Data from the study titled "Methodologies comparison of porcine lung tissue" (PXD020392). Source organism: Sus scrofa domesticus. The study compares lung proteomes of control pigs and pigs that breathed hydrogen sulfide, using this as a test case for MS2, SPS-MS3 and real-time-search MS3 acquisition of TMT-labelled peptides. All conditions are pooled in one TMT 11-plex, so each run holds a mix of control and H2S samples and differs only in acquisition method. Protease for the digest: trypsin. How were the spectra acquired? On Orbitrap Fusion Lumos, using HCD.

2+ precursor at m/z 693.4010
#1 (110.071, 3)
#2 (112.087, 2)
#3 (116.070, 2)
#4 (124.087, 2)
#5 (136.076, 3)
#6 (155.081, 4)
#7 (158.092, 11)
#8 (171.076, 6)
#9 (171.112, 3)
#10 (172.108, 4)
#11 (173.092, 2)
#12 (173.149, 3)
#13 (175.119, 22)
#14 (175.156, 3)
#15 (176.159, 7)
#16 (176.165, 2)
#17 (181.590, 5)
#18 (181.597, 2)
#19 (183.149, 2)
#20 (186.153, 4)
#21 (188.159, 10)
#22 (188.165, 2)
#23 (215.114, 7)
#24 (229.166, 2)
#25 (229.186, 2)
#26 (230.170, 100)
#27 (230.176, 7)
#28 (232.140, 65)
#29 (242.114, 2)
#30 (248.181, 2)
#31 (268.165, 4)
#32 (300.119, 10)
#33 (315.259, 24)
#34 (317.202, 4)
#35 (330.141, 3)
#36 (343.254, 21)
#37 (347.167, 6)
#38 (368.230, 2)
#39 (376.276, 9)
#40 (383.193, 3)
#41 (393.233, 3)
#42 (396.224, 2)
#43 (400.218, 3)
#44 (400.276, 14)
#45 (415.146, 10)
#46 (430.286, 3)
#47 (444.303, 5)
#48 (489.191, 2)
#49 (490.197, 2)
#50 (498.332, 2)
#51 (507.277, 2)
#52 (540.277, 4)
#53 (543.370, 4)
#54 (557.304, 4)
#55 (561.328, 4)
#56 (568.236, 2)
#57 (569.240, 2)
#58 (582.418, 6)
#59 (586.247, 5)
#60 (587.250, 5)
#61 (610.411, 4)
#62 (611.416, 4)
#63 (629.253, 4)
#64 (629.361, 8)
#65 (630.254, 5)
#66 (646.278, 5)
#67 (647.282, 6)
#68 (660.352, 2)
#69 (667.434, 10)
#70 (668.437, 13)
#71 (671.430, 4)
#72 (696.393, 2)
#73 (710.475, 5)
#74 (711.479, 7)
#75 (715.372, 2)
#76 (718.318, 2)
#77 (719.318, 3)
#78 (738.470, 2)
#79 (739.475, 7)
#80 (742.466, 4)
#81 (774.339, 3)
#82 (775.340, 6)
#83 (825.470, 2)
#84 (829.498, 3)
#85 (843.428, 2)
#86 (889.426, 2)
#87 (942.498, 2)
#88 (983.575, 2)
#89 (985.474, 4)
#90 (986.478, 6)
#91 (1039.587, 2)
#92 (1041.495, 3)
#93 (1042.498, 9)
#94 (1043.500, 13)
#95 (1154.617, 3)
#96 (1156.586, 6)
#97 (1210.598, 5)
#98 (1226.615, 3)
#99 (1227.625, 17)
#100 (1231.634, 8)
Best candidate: (+229.16)-ITVQASPGLDR
Confidence in the match: 99%
Other contenders: none found
Elemental formula: C57[13C]4H105N16[15N]O19
Calculated monoisotopic mass: 1384.7877 Da
Mass error: -0.2 ppm
Cleavages seen: 8 of 10
Residues whose order the peaks leave open: P7-G8, L9-D10
Marked peaks: 175.119 y1, 557.304 y5, 715.372 y7, 843.428 y8, 942.498 y9, 343.254 b1, 444.303 b2, 543.370 b3, 671.430 b4, 742.466 b5, 829.498 b6, 983.575 b8, 158.092 y1-17, 540.277 y5-17, 315.259 a1, 112.087 immonium R-17, 230.170 tag ion